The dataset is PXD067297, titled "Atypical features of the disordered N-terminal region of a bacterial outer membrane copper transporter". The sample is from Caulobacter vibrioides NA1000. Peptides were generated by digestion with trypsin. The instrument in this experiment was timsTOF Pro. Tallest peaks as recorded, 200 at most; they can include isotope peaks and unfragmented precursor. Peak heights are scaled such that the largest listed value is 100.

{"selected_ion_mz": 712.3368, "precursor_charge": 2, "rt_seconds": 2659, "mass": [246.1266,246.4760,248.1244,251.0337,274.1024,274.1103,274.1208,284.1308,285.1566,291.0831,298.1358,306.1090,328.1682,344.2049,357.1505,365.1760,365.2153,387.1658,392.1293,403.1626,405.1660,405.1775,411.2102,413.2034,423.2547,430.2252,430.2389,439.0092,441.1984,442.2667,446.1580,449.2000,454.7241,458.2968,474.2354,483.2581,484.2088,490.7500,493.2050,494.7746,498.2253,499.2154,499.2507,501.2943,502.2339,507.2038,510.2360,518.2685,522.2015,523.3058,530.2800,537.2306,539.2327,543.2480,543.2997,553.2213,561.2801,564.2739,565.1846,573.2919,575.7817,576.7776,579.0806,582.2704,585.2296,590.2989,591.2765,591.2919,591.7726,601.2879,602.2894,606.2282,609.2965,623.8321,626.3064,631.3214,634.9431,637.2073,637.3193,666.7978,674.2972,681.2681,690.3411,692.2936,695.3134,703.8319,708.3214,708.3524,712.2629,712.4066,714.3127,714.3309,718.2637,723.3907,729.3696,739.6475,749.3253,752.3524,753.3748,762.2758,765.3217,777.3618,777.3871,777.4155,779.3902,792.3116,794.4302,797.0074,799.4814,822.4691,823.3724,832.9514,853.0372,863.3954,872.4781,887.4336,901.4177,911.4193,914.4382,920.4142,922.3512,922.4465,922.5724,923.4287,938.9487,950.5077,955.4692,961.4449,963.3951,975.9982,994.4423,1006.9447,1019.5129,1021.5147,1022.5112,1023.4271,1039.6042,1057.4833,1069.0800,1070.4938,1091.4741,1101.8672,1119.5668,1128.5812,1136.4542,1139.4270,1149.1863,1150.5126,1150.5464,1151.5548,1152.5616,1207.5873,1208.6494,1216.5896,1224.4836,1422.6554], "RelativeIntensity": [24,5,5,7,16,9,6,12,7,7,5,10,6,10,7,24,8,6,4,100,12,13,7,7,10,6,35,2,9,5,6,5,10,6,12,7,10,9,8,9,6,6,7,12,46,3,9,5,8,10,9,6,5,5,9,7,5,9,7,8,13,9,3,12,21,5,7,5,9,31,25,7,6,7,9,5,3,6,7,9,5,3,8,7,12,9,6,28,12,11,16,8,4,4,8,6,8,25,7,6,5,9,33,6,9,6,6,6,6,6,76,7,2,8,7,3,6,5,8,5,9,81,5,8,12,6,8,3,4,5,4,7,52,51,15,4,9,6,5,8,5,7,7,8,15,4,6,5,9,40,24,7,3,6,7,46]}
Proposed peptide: C[+57.0215]IEVVDFMPTGR, probability 99%
PTMs: carbamidomethylation on C1; Mass error: -3.2 ppm; Matched intensity: 31%; Cleavages seen: 8 of 11; From protein: DNA polymerase III subunit epsilon (dnaQ, A0A0H3C3K6); Protein positions: 27-38; Observed mass: 1422.659 Da; Specificity: one end was not made by the enzyme; Residues whose order the peaks leave open: C1-I2, T10-R12
Fragment matches: 246.1266 (a(2)) | 274.1208 (b(2)) | 387.1658 (internal MPTG) | 403.1626 (b(3)) | 430.2389 (y(4)) | 474.2354 (a(4)) | 502.2339 (b(4)) | 561.2801 (y(5)) | 575.7817 (y(10)(2+)) | 690.3411 (y(6)-H2O) | 703.8319 (precursor-NH3(2+)) | 708.3524 (y(6)) | 823.3724 (y(7)) | 863.3954 (b(7)) | 922.4465 (y(8)) | 994.4423 (b(8)) | 1021.5147 (y(9)) | 1022.5112 (y(9) isotope) | 1091.4741 (b(9)) | 1150.5464 (y(10))